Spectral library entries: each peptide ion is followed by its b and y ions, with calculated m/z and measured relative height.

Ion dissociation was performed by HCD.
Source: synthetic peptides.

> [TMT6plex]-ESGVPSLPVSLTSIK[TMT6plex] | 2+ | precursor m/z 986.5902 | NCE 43
1370.846 (0.040) y(11);
1186.761 (0.010) y(9);
1095.625 (0.010) b(9);
1073.677 (0.120) y(8);
976.624 (0.020) y(7);
899.504 (0.100) b(7);
877.556 (0.100) y(6);
790.524 (0.050) y(5);
786.419 (0.180) b(6);
699.387 (0.030) b(5);
677.440 (0.150) y(4);
602.335 (0.630) b(4);
576.392 (0.190) y(3);
503.266 (1.000) b(3);
489.360 (0.130) y(2);
446.245 (0.260) b(2);
376.276 (0.430) y(1);
359.213 (0.290) b(1)

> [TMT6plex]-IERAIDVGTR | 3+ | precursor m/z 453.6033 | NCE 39
927.546 (0.010) b(6);
731.405 (0.090) y(7);
699.435 (0.010) b(4);
660.367 (0.060) y(6);
592.845 (0.070) b(9) 2+;
547.283 (0.290) y(5);
542.322 (0.180) b(8) 2+;
513.811 (0.060) b(7) 2+;
508.778 (0.040) y(9) 2+;
472.297 (0.160) b(2);
464.277 (0.980) b(6) 2+;
444.257 (0.120) y(8) 2+;
432.257 (1.000) y(4);
406.763 (0.070) b(5) 2+;
350.221 (0.090) b(4) 2+;
343.254 (0.240) b(1);
333.188 (0.310) y(3);
314.703 (0.510) b(3) 2+;
276.167 (0.040) y(2);
216.632 (0.010) y(4) 2+;
175.119 (0.710) y(1)

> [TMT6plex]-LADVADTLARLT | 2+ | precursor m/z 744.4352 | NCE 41
1145.616 (0.180) y(11);
1099.620 (0.070) b(9);
1074.579 (0.100) y(10);
1028.583 (0.070) b(8);
959.552 (0.410) y(9);
915.498 (0.340) b(7);
860.484 (0.090) y(8);
814.451 (0.690) b(6);
789.446 (0.060) y(7);
699.424 (0.240) b(5);
684.906 (0.030) b(11) 2+;
674.420 (0.750) y(6);
628.364 (0.560) b(10) 2+;
573.372 (0.120) y(5);
529.318 (1.000) b(3);
460.288 (0.100) y(4);
414.291 (0.200) b(2);
389.251 (0.060) y(3);
343.254 (0.510) b(1);
233.150 (0.060) y(2)

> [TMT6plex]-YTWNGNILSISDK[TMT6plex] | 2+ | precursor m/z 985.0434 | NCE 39
1593.811 (0.040) b(12);
1576.853 (0.040) y(12);
1475.806 (0.030) y(11);
1391.752 (0.020) b(10);
1289.726 (0.060) y(10);
1278.668 (0.090) b(9);
1191.636 (0.140) b(8);
1175.683 (0.100) y(9);
1118.662 (0.030) y(8);
1078.552 (0.180) b(7);
1004.619 (0.070) y(7);
965.468 (0.370) b(6);
891.535 (0.220) y(6);
851.425 (0.110) b(5);
794.403 (0.170) b(4);
778.451 (0.310) y(5);
691.419 (0.140) y(4);
680.361 (0.150) b(3);
578.335 (0.380) y(3);
494.281 (0.470) b(2);
491.303 (0.140) y(2);
393.234 (0.510) b(1);
376.276 (1.000) y(1)

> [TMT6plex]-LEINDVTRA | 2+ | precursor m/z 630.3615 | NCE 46
917.469 (0.060) y(8);
913.519 (0.020) b(6);
814.451 (1.000) b(5);
788.426 (0.120) y(7);
699.424 (0.260) b(4);
675.342 (0.050) y(6);
585.381 (0.360) b(3);
561.299 (0.050) y(5);
472.297 (1.000) b(2);
446.272 (0.540) y(4);
347.204 (0.080) y(3);
343.254 (0.360) b(1);
246.156 (0.090) y(2)

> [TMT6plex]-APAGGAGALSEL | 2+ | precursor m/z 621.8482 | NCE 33
1111.594 (0.024) b(11);
982.552 (0.108) b(10);
895.520 (0.374) b(9);
782.436 (1.000) b(8);
711.399 (0.482) b(7);
654.377 (0.217) b(6);
583.340 (0.181) b(5);
526.319 (0.048) b(4);
469.297 (0.060) b(3);
461.261 (0.024) y(4);
348.177 (0.096) y(3);
301.207 (0.096) b(1);
261.145 (0.060) y(2);
132.102 (0.048) y(1)

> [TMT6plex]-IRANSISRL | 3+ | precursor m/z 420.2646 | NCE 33
771.467 (0.010) b(5);
760.431 (0.070) y(7);
689.394 (0.070) y(6);
575.351 (0.210) y(5);
570.393 (0.030) b(3);
488.319 (0.220) y(4);
486.295 (0.300) b(7) 2+;
458.770 (0.080) y(8) 2+;
442.779 (0.230) b(6) 2+;
386.237 (0.290) b(5) 2+;
375.235 (1.000) y(3);
343.254 (0.180) b(1);
342.721 (0.100) b(4) 2+;
288.203 (0.040) y(2);
285.700 (0.030) b(3) 2+;
250.181 (0.280) b(2) 2+;
244.663 (0.020) y(4) 2+;
132.102 (0.150) y(1)

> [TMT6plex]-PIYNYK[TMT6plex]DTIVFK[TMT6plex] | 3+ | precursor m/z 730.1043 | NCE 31
951.571 (0.050) y(6);
931.545 (0.050) y(11) 2+;
907.019 (0.060) b(11) 2+;
880.477 (0.020) b(5);
875.003 (0.180) y(10) 2+;
836.544 (0.250) y(5);
833.484 (0.180) b(10) 2+;
793.471 (0.100) y(9) 2+;
783.950 (0.270) b(9) 2+;
736.450 (0.080) y(8) 2+;
735.497 (0.090) y(4);
727.408 (0.280) b(8) 2+;
717.413 (0.070) b(4);
676.884 (1.000) b(7) 2+;
654.918 (0.080) y(7) 2+;
622.413 (0.300) y(3);
619.371 (0.190) b(6) 2+;
603.370 (0.070) b(3);
523.344 (0.300) y(2);
440.307 (0.190) b(2);
376.276 (0.440) y(1)

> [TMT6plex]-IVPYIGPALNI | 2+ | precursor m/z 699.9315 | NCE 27
1153.718 (0.100) b(9);
1040.634 (0.220) b(8);
957.540 (0.040) y(9);
872.544 (0.950) b(6);
815.523 (1.000) b(5);
702.439 (0.520) b(4);
697.424 (0.050) y(7);
584.340 (0.280) y(6);
527.319 (0.240) y(5);
442.323 (0.570) b(2);
359.229 (0.170) y(3);
343.254 (0.100) b(1);
246.145 (0.610) y(2);
132.102 (0.030) y(1)